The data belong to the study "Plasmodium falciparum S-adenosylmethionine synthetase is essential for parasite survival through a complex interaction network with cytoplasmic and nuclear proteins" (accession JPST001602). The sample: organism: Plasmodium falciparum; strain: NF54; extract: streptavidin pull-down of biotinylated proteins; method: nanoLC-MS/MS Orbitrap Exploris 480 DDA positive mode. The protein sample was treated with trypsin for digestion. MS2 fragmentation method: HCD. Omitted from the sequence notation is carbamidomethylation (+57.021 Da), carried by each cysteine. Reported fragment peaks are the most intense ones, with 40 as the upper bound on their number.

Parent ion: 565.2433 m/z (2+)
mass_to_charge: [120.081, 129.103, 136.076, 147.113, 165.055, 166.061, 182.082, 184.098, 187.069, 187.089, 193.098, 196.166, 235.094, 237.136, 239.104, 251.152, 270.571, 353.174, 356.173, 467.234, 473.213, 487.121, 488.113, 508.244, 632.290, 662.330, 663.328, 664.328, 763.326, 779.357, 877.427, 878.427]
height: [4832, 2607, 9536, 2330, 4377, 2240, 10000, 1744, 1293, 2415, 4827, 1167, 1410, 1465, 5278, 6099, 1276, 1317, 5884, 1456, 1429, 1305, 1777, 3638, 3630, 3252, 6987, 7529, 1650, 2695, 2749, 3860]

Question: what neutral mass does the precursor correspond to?
With 1.00728 as the proton mass, (m/z − 1.00728) × 2 = 1128.472 Da.

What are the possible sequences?
FAHFEMQGY [0.99]

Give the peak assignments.
120.081: F immonium
136.076: Y immonium
182.082: y1
239.104: y2
356.173: b3
632.290: b5
763.326: b6